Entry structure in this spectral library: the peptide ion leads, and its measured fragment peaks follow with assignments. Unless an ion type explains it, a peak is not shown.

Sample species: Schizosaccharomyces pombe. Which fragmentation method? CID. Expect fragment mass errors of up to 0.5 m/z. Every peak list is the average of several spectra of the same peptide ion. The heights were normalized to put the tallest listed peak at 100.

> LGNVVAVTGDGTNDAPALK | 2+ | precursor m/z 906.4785
> 428.3 (66) y4
> 483.3 (12) b5
> 537.3 (13) b6-NH3
> 636.4 (41) b7-NH3
> 728.3 (17) y7
> 737.3 (22) b8-NH3
> 754.4 (19) b8
> 811.4 (12) b9
> 886.5 (36) y9
> 887.5 (17) y9 13C
> 1001.4 (28) y10
> 1058.5 (96) y11
> 1059.4 (19) y11 13C
> 1084.5 (12) b12
> 1141.5 (12) y12-H2O
> 1159.5 (100) y12
> 1160.6 (18) y12 13C
> 1258.7 (42) y13
> 1313.6 (26) b14
> 1329.6 (51) y14
> 1330.6 (17) y14 13C
> 1384.6 (70) b15
> 1385.5 (19) b15 13C
> 1428.6 (17) y15
> 1665.8 (20) b18
> 1666.9 (12) b18 13C
Probability: 99%

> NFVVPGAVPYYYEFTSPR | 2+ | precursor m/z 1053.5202
> 343.3 (2) b3-H2O
> 361.2 (17) b3
> 460.2 (9) y4 or b4
> 668.3 (6) b7-NH3
> 685.4 (5) b7
> 686.5 (2) b7 13C
> 767.4 (8) b8-NH3
> 768.3 (2) b8-NH3 13C
> 784.4 (21) b8
> 785.4 (6) b8 13C
> 824.2 (66) y14^2+
> 873.4 (18) y15^2+
> 899.5 (2) y7
> 923.4 (3) y16^2+
> 1225.5 (2) y9
> 1322.5 (63) y10
> 1323.6 (34) y10 13C
> 1421.5 (16) y11
> 1422.6 (8) y11 13C
> 1646.7 (100) y14
> 1647.7 (62) y14 13C
> 1745.7 (7) y15
> 1746.7 (5) y15 13C
> 1834.7 (2) b16
Probability: 99%

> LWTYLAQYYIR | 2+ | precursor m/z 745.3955
> 451.3 (21) y3
> 586.9 (32) y9-H2O^2+
> 614.3 (15) y4
> 659.5 (10) b5-H2O
> 725.4 (13) y5-NH3
> 730.5 (12) b6-H2O
> 736.1 (100) prec-H2O^2+
> 813.5 (39) y6
> 858.4 (9) b7-H2O
> 876.5 (8) b7
> 926.5 (11) y7
> 1039.4 (7) b8
> 1089.5 (11) y8
> 1184.4 (8) b9-H2O
> 1190.7 (35) y9
> 1191.6 (10) y9 13C
> 1202.5 (9) b9
> 1315.6 (7) b10
Probability: 99%